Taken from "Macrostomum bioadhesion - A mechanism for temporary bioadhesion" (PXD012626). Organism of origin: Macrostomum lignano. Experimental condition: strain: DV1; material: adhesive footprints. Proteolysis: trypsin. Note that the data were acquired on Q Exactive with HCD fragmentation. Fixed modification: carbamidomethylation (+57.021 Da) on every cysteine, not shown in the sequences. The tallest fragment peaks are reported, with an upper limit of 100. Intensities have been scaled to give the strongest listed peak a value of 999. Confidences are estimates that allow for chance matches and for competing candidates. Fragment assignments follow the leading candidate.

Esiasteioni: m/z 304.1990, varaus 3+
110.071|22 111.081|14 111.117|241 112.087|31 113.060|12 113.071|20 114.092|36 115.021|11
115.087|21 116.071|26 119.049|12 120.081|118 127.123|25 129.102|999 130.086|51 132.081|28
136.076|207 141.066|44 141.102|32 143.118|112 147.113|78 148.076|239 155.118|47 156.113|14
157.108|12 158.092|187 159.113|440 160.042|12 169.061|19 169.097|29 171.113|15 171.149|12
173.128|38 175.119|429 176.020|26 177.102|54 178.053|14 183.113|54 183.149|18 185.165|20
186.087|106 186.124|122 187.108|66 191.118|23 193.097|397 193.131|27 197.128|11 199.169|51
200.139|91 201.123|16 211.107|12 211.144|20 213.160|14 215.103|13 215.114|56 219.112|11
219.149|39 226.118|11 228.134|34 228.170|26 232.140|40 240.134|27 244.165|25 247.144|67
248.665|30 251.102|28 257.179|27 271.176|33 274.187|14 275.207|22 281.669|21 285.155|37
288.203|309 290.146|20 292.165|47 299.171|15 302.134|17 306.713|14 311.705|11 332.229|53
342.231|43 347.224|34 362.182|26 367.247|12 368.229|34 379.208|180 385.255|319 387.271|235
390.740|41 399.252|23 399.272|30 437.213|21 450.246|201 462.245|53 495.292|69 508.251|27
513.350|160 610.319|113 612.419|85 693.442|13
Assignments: 175.119 y1 +R, 288.203 y2 +L, 385.255 y3 +P, 193.131 y3++, 513.350 y4 +K, 257.179 y4++, 612.419 y5 +V, 306.713 y5++, 342.231 y6++ +A, 399.252 y7++ +N, 228.134 b2 +IN, 299.171 b3 +A, 157.108 y1-H2O, 158.092 y1-NH3, 367.247 y3-H2O, 368.229 y3-NH3, 248.665 y4-NH3++, 390.740 y7-NH3++, 211.107 b2-NH3, 200.139 a2, 271.176 a3, 285.155 internal NAV, 112.087 imm(R-NH3)
Assignment: INAVKPLR
Posterior probability: 99%
Not ruled out: none in contention
Mods: none | Elemental formula: C41H75N13O10 | Theoretical neutral mass: 909.5760 Da | Mass error: -0.9 ppm | Cleavages seen: 7 of 7 | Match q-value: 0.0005 | From protein: 60S ribosomal protein L32 (BOX15_Mlig014774g1, A0A267ETT5) | Protein positions: 6-13 | Residues the ladder does not order: none